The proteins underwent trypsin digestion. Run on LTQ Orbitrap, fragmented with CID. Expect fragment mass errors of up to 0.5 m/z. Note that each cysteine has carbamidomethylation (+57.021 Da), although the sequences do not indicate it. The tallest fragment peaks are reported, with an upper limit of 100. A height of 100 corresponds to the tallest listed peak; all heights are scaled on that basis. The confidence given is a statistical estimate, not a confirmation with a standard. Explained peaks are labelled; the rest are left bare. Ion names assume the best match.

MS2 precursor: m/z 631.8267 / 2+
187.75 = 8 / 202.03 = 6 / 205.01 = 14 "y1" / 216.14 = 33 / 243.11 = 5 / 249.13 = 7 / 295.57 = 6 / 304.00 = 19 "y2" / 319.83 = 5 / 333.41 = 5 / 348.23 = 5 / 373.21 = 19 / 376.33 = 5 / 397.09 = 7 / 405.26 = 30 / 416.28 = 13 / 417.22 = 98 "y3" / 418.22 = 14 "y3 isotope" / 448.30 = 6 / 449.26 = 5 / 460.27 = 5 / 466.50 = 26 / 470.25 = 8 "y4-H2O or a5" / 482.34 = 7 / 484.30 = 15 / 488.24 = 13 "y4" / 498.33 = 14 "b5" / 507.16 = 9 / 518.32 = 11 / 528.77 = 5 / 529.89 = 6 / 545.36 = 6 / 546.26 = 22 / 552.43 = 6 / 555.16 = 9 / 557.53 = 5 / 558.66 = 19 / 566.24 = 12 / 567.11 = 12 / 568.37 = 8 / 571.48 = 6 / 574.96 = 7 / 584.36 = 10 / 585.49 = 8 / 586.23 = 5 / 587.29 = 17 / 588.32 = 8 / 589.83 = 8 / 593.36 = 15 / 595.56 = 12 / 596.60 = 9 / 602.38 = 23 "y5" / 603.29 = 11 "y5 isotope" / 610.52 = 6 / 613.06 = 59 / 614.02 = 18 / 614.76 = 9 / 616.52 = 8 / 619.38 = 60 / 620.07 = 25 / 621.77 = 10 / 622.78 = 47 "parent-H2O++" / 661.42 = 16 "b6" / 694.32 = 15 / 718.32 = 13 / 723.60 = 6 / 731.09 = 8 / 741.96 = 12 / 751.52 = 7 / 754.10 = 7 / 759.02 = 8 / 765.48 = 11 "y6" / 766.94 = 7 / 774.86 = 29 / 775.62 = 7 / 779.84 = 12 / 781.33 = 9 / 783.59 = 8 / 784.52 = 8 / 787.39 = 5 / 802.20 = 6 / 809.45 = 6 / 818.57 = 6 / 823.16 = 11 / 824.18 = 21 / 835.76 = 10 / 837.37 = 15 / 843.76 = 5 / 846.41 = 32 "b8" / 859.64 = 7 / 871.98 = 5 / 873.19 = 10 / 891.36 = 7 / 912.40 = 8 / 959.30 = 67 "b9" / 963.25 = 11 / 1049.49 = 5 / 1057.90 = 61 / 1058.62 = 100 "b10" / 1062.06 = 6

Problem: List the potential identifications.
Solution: TGEPIYNAIVW
Estimated probability: 98%
Competing matches: none in contention